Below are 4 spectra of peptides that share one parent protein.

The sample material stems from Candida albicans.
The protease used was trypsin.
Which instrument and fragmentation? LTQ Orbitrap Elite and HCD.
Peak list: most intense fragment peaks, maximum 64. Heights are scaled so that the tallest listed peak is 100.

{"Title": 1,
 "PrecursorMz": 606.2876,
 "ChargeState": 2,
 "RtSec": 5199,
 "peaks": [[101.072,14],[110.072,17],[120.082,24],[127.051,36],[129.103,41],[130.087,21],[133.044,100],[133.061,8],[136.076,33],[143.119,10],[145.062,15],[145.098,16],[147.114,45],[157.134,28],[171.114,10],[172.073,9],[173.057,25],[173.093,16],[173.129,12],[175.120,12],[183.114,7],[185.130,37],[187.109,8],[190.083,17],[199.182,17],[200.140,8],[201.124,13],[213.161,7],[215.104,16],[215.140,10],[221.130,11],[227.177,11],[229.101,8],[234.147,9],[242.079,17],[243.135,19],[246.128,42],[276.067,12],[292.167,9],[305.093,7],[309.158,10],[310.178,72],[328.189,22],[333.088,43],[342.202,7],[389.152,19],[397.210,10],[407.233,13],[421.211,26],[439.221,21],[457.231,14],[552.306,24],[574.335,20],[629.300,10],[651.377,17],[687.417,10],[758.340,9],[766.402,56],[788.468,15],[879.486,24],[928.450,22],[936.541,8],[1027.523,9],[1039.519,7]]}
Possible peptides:
* GDC(cam)LDVLEYK	0.99
Fragment assignments:
m/z 129.10: y1-H2O+
m/z 130.09: y1-NH3+
m/z 133.04: imm. C(cam)
m/z 136.08: imm. Y
m/z 145.06: a2+
m/z 147.11: y1+
m/z 173.06: b2+
m/z 292.17: y2-H2O+
m/z 305.09: a3+
m/z 310.18: y2+
m/z 328.19: internal LDV
m/z 333.09: b3+
m/z 342.20: internal VLE
m/z 389.15: internal DC(cam)L
m/z 421.21: y3-H2O+
m/z 439.22: y3+
m/z 457.23: internal DVLE
m/z 552.31: y4+
m/z 651.38: y5+
m/z 766.40: y6+
m/z 879.49: y7+
m/z 1039.52: y8+

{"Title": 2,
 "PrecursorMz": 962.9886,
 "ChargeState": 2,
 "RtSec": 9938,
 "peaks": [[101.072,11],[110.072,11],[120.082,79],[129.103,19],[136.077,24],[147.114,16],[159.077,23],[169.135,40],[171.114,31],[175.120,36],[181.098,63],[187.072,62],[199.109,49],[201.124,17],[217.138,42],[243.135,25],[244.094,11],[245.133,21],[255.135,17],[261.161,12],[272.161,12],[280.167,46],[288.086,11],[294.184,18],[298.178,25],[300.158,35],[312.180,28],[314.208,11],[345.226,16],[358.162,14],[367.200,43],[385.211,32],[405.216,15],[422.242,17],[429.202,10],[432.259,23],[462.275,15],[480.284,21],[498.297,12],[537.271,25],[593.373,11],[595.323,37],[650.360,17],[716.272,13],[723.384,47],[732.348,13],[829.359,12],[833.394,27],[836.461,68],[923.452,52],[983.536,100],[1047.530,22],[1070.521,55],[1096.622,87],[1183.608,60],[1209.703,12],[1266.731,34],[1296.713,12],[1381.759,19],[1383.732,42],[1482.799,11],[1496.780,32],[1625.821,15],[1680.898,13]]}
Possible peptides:
* DALEDDGLLFLQYSGLR	0.99
Fragment assignments:
m/z 101.07: imm. Q
m/z 120.08: imm. F
m/z 136.08: imm. Y
m/z 159.08: a2+
m/z 171.11: internal GL
m/z 175.12: y1+
m/z 187.07: b2+
m/z 243.14: internal LE
m/z 261.16: internal LF
m/z 272.16: a3+
m/z 288.09: internal DDG
m/z 300.16: b3+
m/z 345.23: y3+
m/z 358.16: internal LED
m/z 405.22: internal LQY
m/z 429.20: b4+
m/z 432.26: y4+
m/z 595.32: y5+
m/z 716.27: b7+
m/z 723.38: y6+
m/z 829.36: b8+
m/z 836.46: y7+
m/z 983.54: y8+
m/z 1096.62: y9+
m/z 1209.70: y10+
m/z 1266.73: y11+
m/z 1381.76: y12+
m/z 1496.78: y13+
m/z 1625.82: y14+

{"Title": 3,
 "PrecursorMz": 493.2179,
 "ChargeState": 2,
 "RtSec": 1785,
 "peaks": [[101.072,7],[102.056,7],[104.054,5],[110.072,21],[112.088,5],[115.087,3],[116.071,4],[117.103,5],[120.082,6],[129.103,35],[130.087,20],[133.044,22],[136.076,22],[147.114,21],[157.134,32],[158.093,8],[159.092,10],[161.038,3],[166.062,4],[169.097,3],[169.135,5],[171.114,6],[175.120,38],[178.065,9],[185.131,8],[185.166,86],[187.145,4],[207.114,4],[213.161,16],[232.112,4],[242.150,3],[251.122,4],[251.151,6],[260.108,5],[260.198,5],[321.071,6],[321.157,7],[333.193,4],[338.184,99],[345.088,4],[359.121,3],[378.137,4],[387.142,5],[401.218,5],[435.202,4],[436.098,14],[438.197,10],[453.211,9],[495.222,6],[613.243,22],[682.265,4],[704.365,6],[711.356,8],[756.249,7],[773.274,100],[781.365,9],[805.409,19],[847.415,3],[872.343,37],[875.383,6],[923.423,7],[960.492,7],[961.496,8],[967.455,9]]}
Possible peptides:
* IVC(cam)C(cam)DYR	0.99
Fragment assignments:
m/z 112.09: imm. R-NH3
m/z 133.04: imm. C(cam)
m/z 136.08: imm. Y
m/z 158.09: y1-NH3+
m/z 175.12: y1+
m/z 185.17: a2+
m/z 213.16: b2+
m/z 232.11: internal VC(cam)-CO
m/z 260.11: internal VC(cam)
m/z 321.07: internal C(cam)C(cam)
m/z 321.16: y2-NH3+
m/z 338.18: y2+
m/z 378.14: y5-H2O++
m/z 387.14: y5++
m/z 435.20: y3-H2O+
m/z 436.10: internal C(cam)C(cam)D
m/z 453.21: y3+
m/z 613.24: y4+
m/z 756.25: y5-NH3+
m/z 773.27: y5+
m/z 872.34: y6+

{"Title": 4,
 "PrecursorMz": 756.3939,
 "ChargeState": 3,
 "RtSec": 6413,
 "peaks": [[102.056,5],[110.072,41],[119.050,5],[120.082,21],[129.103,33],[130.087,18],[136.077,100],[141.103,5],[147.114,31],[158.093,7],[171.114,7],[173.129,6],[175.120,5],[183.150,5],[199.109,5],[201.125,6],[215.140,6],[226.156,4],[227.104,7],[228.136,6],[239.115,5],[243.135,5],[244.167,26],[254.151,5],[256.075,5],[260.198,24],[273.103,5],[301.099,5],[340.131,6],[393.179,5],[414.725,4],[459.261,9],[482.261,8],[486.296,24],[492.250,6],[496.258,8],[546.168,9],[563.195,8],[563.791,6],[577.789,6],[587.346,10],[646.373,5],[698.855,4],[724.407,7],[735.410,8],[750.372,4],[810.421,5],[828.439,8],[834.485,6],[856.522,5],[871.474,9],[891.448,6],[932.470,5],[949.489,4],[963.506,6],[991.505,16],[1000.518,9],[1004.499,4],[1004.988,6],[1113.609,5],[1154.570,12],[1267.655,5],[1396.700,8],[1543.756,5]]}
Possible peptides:
* YPNRPISYYLEFHTPELK	0.98
Fragment assignments:
m/z 102.06: imm. E
m/z 110.07: imm. H
m/z 120.08: imm. F
m/z 129.10: y1-H2O+
m/z 130.09: y1-NH3+
m/z 136.08: imm. Y
m/z 147.11: y1+
m/z 171.11: internal TP-CO
m/z 173.13: internal IS-CO
m/z 199.11: internal TP
m/z 201.13: internal IS
m/z 215.14: internal LE-CO
m/z 227.10: internal PE
m/z 239.12: internal HT
m/z 243.14: internal LE
m/z 260.20: y2+
m/z 414.73: b7++
m/z 486.30: y4+
m/z 492.25: y8-NH3++
m/z 496.26: b8++
m/z 577.79: b9++
m/z 587.35: y5+
m/z 698.86: b11++
m/z 724.41: y6+
m/z 828.44: b7+
m/z 871.47: y7+
m/z 891.45: b14++
m/z 963.51: a8+
m/z 991.51: b8+
m/z 1000.52: y8+
m/z 1004.50: b16++
m/z 1113.61: y9+
m/z 1154.57: b9+
m/z 1267.66: b10+
m/z 1396.70: b11+
m/z 1543.76: b12+

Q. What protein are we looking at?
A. Sphingolipid C9-methyltransferase (MTS1, Q5APD4).

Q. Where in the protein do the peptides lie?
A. YPNRPISYYLEFHTPELK (107-124), GDCLDVLEYK (156-165), IVCCDYR (310-316), DALEDDGLLFLQYSGLR (354-370).

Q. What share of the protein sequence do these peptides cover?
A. The sequence coverage is 52 of 513 residues, equal to 10%.